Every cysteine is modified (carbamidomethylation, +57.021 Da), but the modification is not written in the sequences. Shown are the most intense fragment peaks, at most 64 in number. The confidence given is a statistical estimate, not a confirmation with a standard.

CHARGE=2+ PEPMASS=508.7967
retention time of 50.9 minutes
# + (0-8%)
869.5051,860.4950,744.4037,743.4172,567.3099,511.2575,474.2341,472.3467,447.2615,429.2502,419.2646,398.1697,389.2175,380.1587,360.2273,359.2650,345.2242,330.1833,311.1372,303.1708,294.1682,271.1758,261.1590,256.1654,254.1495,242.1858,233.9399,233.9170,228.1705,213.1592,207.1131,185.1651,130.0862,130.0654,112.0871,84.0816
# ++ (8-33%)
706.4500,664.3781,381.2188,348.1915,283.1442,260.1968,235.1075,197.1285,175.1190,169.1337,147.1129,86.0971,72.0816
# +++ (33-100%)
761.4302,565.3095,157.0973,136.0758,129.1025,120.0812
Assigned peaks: imm(V) 72.0816 | imm(L/I) 86.0971 | imm(R-NH3) 112.0871 | a1+ 129.1025 | imm(Y) 136.0758 | b1+ 157.0973 | internal-VP-CO 169.1337 | y1+ 175.1190 | internal-VP 197.1285 | a2+ 228.1705 | internal-PVG 254.1495 | b2+ 256.1654 | y2-NH3+ 271.1758 | y3+ 345.2242 | y7++ 381.2188 | internal-PVGYG 474.2341 | y5+ 565.3095 | y6+ 664.3781 | y7-NH3+ 744.4037 | y7+ 761.4302 | y8+ 860.4950
What it could be:
1. (carb)-LVPVGYGIR (firm, 99%)
Modifications: carbamylation on the N-terminus; Formula: C47H77N13O12; Precursor mass error: -2.6 ppm; Protein match: Elongation factor 1-delta (EEF1D, P29692); Organism: Homo sapiens; Neutral mass: 1015.579 Da

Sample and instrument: The sample under study is from Homo sapiens. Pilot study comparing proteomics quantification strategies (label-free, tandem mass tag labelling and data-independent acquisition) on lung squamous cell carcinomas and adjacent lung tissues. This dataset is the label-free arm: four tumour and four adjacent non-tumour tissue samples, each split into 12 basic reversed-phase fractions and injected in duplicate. The sample: material: lung tissue; clinical group: adjacent non-tumor lung; method: label-free LC-MS/MS, Q Exactive, basic reversed-phase fractionation; fraction: bRPLC fraction 01. Enzyme used for proteolysis: trypsin. The experiment used HCD for fragmentation.